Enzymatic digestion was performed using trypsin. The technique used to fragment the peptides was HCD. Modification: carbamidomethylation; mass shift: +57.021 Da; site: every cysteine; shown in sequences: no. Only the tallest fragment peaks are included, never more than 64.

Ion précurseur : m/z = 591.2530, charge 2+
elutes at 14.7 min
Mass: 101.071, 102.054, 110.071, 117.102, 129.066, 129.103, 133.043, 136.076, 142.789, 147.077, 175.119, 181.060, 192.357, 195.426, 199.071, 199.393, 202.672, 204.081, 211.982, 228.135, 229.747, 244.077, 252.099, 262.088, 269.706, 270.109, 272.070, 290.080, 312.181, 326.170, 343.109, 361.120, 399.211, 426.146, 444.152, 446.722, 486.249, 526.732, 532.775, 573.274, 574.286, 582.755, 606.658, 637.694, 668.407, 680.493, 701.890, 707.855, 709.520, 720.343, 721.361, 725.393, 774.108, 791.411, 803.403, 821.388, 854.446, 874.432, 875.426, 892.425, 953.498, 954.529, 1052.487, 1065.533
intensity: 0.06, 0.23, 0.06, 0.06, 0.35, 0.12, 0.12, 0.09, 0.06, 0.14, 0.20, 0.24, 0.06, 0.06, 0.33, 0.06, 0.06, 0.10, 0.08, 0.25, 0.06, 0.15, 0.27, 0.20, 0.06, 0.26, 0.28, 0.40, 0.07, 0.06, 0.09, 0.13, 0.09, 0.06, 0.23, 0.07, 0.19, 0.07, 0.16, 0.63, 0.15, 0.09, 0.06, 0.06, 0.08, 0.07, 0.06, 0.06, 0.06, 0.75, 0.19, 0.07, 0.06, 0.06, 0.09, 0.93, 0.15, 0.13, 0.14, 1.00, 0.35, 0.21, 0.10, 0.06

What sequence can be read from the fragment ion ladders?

The precursor has m/z 591.2530 and charge 2+, which gives a neutral mass of 1180.491 Da.

y ions in order from the C-terminus, measured from water plus a proton (19.018):
y1 175.119: +156.101 = R
y2 312.181: +137.062 = H
y3 399.211: +87.030 = S
y4 486.249: +87.038 = S
y5 573.274: +87.025 = S
y6 720.343: +147.069 = F
y7 821.388: +101.045 = T
y8 892.425: +71.037 = A
Spacing between the final y ion and MH+: 289.07 = perhaps C(+57.02) + E (order unknown)

b series, read from the N-terminus, starting from a proton (1.007):
b2 290.080: +289.073 = perhaps C(+57.02) + E (order unknown)
b3 361.120: +71.040 = A

Result: [289.073]ATFSSSHR, incomplete where a mass is shown.

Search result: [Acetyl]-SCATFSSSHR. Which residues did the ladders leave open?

[Acetyl]-SC[Carbamidomethyl] accounts for the 289.073 gap (calc. 289.073).
The whole peptide comes to 1180.493 Da, against 1180.491 measured.

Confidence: 99%
Fragment assignments: 102.054 (a1), 110.071 (Imm-H), 133.043 (Imm-C(cam)), 175.119 (y1), 262.088 (a2), 272.070 (b2-H2O), 290.080 (b2), 312.181 (y2), 343.109 (b3-H2O), 361.120 (b3), 399.211 (y3), 444.152 (b4-H2O), 446.722 (y8²⁺), 486.249 (y4), 526.732 (y9²⁺), 573.274 (y5), 720.343 (y6), 821.388 (y7), 874.432 (y8-H2O), 892.425 (y8)